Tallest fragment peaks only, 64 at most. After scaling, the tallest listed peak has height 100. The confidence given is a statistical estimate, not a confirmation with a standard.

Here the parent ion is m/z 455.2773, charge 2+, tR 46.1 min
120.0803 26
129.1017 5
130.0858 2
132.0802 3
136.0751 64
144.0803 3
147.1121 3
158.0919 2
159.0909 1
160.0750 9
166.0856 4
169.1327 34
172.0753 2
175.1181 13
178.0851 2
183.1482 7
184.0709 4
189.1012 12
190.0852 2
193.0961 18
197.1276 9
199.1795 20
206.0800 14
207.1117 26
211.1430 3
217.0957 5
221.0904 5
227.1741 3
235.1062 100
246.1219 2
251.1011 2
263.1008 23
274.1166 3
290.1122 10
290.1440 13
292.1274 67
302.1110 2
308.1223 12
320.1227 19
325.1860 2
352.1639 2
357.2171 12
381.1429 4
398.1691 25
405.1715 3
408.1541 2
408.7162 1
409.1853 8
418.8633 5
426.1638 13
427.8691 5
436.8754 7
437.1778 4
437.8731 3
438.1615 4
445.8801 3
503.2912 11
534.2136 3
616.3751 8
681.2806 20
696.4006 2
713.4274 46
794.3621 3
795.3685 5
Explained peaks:
- 175.1181: y1
- 503.2912: y4
- 616.3751: y5
- 713.4274: y6
- 357.2171: y6^2+
- 197.1276: b2
- 158.0919: y1-17
- 696.4006: y6-17
- 169.1327: a2
Matches: {"PVPLNITR": "95%"}
Modified residues: none; Formula: C41H72N12O11; Theoretical neutral mass: 908.5444 Da; Error: -4.7 ppm; Intensity explained: 18%; Source protein: Titin (Ttn, A2ASS6); Order not fixed by the main ion series: P1-V2, N5-T7

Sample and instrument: Sample from Mus musculus. Experimental condition: strain: C57BL/6J; material: quadriceps muscle; extract: multiplexed kinase inhibitor bead enrichment. Proteins were subjected to digestion with trypsin. The peptide ions were fragmented by HCD; the mass spectrometer was Q Exactive HF.